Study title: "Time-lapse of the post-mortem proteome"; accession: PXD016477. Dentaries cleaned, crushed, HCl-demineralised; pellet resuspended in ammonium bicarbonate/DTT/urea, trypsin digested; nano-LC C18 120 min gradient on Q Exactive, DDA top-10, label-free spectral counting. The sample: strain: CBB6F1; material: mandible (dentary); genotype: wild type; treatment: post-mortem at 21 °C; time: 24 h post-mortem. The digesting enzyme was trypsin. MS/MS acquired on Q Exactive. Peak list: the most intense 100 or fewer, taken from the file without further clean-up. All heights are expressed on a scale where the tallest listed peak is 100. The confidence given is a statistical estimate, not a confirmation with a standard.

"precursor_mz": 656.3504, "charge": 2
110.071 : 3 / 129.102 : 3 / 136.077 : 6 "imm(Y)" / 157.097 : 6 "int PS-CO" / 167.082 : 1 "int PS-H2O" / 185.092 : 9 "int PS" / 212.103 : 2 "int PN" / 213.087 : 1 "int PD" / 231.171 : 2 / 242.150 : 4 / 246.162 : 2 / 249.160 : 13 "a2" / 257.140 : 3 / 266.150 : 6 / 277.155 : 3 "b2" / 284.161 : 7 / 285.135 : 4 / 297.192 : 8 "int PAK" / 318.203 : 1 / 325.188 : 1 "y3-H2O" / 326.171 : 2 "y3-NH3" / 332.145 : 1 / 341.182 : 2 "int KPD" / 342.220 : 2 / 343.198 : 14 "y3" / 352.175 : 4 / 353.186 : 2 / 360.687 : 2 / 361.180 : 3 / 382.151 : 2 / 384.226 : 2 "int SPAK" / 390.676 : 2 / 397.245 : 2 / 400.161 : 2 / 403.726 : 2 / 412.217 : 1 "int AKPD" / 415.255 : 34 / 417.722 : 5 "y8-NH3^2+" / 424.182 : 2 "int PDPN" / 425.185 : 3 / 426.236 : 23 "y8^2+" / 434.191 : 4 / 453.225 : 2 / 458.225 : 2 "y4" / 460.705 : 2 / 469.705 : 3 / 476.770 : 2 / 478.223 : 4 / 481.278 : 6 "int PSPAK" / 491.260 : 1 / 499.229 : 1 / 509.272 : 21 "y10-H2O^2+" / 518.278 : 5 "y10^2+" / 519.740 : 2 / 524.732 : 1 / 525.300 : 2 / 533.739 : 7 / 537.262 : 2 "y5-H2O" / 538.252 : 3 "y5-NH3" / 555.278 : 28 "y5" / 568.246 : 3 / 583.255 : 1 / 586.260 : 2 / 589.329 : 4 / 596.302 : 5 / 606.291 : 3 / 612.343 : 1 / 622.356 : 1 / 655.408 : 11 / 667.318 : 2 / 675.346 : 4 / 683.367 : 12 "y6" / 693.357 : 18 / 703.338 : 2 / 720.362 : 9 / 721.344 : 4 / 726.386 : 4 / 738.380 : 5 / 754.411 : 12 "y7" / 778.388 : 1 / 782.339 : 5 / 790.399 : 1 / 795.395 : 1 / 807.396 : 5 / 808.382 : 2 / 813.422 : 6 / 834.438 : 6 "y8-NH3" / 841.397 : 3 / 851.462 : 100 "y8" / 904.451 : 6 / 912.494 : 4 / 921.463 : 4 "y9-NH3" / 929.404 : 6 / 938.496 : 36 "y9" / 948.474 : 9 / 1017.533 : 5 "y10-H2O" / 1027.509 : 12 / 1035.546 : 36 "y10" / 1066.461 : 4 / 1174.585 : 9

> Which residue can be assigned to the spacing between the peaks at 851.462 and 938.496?
Gap of 87.034 observed, consistent with residue mass 87.032 for serine (S).

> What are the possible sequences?
YLPSPAKPDPNL
Reliability: 99%

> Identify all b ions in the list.
b2.